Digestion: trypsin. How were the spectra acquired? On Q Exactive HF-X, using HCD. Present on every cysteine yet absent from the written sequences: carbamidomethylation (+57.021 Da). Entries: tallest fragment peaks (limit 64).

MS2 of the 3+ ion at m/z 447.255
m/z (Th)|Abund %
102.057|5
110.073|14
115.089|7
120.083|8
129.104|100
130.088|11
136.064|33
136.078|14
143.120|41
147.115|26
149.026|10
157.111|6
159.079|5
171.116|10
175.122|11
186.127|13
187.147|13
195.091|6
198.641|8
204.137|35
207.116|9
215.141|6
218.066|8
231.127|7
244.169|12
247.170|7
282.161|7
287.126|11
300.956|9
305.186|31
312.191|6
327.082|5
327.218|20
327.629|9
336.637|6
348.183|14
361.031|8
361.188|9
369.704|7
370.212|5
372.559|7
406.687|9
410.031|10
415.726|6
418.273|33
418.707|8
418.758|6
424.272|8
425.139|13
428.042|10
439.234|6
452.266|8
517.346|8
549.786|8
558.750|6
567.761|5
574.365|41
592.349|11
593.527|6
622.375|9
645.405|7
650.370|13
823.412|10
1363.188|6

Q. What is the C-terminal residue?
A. K (lysine).

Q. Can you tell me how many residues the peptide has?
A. A total of 13 residues.

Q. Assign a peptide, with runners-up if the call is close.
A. LKHSNDAGVLTGK
Reliability: confident

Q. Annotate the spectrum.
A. 147.115 = y1 +K; 204.137 = y2 +G; 305.186 = y3 +T; 418.273 = y4 +L; 517.346 = y5 +V; 574.365 = y6 +G; 645.405 = y7 +A; 549.786 = y11++; 348.183 = b6++; 823.412 = b8 +AG; 129.104 = y1-H2O; 130.088 = y1-NH3; 186.127 = y2-H2O; 110.073 = imm(H)

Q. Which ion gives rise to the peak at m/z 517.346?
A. Peak at m/z 517.346, assigned y5: the last 5 residues (VLTGK), charge 1+.

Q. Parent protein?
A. Glutamate dehydrogenase (gdhA, A0A1D2LUZ6, Brochothrix thermosphacta), residues 189 to 201.